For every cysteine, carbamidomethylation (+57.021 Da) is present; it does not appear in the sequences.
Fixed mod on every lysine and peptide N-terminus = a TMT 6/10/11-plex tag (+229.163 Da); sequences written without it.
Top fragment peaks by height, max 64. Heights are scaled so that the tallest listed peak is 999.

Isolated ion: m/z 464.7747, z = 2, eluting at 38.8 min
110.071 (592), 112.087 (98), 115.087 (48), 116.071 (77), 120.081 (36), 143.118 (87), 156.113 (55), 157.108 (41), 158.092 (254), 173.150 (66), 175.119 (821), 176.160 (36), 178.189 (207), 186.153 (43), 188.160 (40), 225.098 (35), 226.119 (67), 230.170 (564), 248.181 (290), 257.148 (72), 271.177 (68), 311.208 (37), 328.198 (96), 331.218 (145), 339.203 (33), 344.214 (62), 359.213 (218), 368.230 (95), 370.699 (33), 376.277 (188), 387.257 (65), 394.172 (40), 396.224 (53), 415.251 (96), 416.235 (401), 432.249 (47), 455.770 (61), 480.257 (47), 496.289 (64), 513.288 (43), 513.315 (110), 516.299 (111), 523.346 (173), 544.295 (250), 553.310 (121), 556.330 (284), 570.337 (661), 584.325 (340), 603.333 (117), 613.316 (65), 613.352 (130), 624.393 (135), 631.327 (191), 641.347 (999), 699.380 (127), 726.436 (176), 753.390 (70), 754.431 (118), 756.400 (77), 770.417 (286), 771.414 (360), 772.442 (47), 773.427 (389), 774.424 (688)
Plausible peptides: {"EGPAGLR": "confident"}
Modifications: only the fixed ones
Elemental formula: C37[13C]4H70N11[15N]O12
Calculated monoisotopic mass: 927.5341 Da
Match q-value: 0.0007
Species: Homo sapiens
Stretches of unproven order: none
Matched peaks: 112.087 = Imm-R-17 | 157.108 = y1-18 | 158.092 = y1-17 | 175.119 = y1 | 226.119 = internal GPA | 230.170 = cleaved tag | 271.177 = y2-17 | 328.198 = y3-17 | 331.218 = a1 | 339.203 = internal PAGL | 359.213 = b1 | 416.235 = b2 | 455.770 = prec-18^2+ | 496.289 = y5-17 | 513.288 = b3 | 513.315 = y5 | 553.310 = y6-17 | 556.330 = a4 | 570.337 = y6 | 584.325 = b4 | 613.352 = a5 | 641.347 = b5 | 726.436 = a6 | 754.431 = b6

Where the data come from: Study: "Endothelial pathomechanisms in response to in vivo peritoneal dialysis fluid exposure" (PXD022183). The biological source of the sample is Homo sapiens. Enzyme: trypsin. The measurements used Q Exactive as the mass spectrometer and HCD for fragmentation.